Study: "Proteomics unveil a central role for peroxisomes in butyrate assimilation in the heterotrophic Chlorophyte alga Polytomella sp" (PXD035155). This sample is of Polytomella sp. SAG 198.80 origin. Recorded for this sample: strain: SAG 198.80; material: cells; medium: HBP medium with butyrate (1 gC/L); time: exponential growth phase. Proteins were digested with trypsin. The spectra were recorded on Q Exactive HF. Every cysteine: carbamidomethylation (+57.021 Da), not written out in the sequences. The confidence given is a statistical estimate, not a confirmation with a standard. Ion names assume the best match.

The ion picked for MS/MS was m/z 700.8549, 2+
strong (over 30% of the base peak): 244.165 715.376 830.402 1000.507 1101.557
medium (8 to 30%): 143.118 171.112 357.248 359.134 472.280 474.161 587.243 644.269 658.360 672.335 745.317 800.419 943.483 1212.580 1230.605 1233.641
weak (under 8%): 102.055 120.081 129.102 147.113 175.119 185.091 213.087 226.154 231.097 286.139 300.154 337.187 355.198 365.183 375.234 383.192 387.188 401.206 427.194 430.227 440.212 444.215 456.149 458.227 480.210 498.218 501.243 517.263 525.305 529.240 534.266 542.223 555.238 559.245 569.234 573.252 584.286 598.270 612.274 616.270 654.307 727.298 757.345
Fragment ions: 147.113 [y_1 +K], 244.165 [y_2 +P], 357.248 [y_3 +L], 472.280 [y_4 +D], 658.360 [y_5 +W], 715.376 [y_6 +G], 830.402 [y_7 +D], 943.483 [y_8 +L], 1000.507 [y_9 +G], 1101.557 [y_10 +T], 1230.605 [y_11 +E], 672.335 [y_12 2+ +L], 171.112 [b_2 +GL], 300.154 [b_3 +E], 401.206 [b_4 +T], 458.227 [b_5 +G], 129.102 [y_1-H2O], 226.154 [y_2-H2O], 1212.580 [y_11-H2O], 383.192 [b_4-H2O], 440.212 [b_5-H2O], 143.118 [a_2], 430.227 [a_5], 213.087 [int(ET-H2O)], 231.097 [int(ET)], 286.139 [int(GLD)], 359.134 [int(DGW)], 387.188 [int(TGLD)], 474.161 [int(DGWD)], 102.055 [immonium E]
What it could be:
* GLETGLDGWDLPK (confidence 0.99)
Mods: none | Matched intensity: 77% | Source protein: Carbamoyl phosphate synthase arginine-specific large chain, chloroplastic (PPAR00522_LOCUS9383, A0A7S0YCQ4) | Location: 359-371 | Precursor neutral mass: 1399.695 Da | Order not shown by the fragments: none